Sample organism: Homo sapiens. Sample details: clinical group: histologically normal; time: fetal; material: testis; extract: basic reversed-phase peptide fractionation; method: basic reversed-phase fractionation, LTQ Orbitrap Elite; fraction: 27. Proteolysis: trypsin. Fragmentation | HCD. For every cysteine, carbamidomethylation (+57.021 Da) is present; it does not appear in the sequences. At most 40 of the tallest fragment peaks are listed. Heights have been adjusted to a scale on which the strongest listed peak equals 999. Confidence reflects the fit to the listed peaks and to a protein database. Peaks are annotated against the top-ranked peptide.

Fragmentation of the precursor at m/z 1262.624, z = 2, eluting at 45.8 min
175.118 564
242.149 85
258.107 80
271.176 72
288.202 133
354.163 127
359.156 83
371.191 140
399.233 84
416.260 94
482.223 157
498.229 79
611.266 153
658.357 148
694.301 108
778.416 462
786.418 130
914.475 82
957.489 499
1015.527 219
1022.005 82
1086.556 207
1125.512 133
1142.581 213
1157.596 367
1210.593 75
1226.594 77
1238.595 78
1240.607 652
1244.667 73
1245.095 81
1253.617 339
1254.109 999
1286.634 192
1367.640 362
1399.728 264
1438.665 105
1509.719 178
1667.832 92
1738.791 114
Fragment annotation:
mz,ion
175.12,y1 +R
288.20,y2 +L
416.26,y3 +Q
658.36,y5 +NQ
786.42,y6 +Q
914.48,y7 +Q
1015.53,y8 +T
1086.56,y9 +A
1157.60,y10 +A
1286.63,y11 +E
1399.73,y12 +L
778.42,y13^2 +R
957.49,y16^2 +TQE
1022.01,y17^2 +E
1142.58,y19^2 +LQ
354.16,b3 +(pyro)-QEL
482.22,b4 +Q
611.27,b5 +E
1125.51,b9
1238.60,b10 +L
1367.64,b11 +E
1438.67,b12 +A
1509.72,b13 +A
271.18,y2-17
399.23,y3-17
1667.83,y14-17
694.30,b6-18
1210.59,a10
1253.62,precursor-18^2
1254.11,precursor-17^2
242.15,int(LQ)
258.11,int(QE)
359.16,int(QET)
371.19,int(ELQ)
Call: (pyro)-QELQETQERLEAATQQNQQLR (near certain, 99%)
Formula: C103H170N34O40; Share of listed intensity explained: 87%; Backbone bonds with an ion: 16 of 20; Protein match: Golgin subfamily A member 2 (GOLGA2, Q08379); Protein positions: 666-686; Stretches of unproven order: Q1-E2, T6-E8, N17-Q18